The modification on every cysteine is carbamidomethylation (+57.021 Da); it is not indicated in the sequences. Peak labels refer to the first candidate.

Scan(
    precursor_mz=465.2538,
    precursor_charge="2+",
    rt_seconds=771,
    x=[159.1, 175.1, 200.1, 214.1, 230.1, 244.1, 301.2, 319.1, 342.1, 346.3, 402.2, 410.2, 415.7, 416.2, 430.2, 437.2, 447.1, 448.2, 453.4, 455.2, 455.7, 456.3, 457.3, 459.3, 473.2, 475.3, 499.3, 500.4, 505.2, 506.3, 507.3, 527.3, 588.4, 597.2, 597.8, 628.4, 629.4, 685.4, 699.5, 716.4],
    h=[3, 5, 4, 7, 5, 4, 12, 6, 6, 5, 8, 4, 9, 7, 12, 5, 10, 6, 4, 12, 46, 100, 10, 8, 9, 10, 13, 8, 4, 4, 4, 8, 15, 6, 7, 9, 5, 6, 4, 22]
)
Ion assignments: 346.3 y3, 475.3 y4, 588.4 y5, 716.4 y6, 415.7 y7++, 214.1 b2, 342.1 b3, 455.2 b4, 699.5 y6-NH3, 437.2 b4-H2O, 456.3 prec-H2O++
Sequence: VNQIEAQK (confidence 99%)
Modifications: none | Formula: C39H68N12O14 | Calculated mass: 928.4978 Da | Precursor error: -5.1 ppm | Share of listed intensity explained: 45% | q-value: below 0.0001 | Source protein: Cilia- and flagella-associated protein 53 (AB1Y20_009099, A0AB34JZE6) | Residues: 403-410 | Order taken from the database: A6-K8

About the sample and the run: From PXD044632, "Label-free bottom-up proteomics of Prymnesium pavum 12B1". Source species: Prymnesium parvum. The sample: strain: 12B1; material: lyophilized cell pellet; extract: tryptic peptides (urea/SDS lysate). Digestion of the proteins employed trypsin. Fragmentation by CID; spectra measured on Orbitrap Fusion. MS2 resolution: low (0.5 m/z tolerance).